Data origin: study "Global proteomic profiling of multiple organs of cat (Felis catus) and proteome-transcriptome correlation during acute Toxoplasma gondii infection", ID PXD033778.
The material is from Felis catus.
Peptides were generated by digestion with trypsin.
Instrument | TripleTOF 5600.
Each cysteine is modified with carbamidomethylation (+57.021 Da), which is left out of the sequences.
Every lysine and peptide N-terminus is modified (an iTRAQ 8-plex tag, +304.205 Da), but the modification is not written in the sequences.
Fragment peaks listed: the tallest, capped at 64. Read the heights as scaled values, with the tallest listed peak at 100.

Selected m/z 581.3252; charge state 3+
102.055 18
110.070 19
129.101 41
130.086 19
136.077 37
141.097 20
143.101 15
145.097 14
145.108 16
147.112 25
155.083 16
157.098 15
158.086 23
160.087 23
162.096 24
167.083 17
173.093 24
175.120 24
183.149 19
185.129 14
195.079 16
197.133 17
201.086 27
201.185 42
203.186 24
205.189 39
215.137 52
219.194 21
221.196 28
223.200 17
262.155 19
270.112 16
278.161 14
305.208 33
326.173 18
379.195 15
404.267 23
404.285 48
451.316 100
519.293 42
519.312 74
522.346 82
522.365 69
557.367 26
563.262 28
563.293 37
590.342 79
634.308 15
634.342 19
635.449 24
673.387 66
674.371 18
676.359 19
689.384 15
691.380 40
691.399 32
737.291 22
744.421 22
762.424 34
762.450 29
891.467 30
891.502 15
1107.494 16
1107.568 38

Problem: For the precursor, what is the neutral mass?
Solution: Subtract 1.00728 from the m/z and multiply the result by 3: 1740.954 Da.

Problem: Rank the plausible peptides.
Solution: {"VDATAETDLAK": "good, 90%"}

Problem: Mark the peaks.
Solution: 451.316 = y1; 522.346 = y2; 635.449 = y3; 404.285 = b1; 519.312 = b2; 590.342 = b3; 691.399 = b4; 762.424 = b5; 891.467 = b6; 1107.568 = b8; 673.387 = b4-H2O; 744.421 = b5-H2O; 102.055 = immonium E

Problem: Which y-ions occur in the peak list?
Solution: y1, y2 and y3.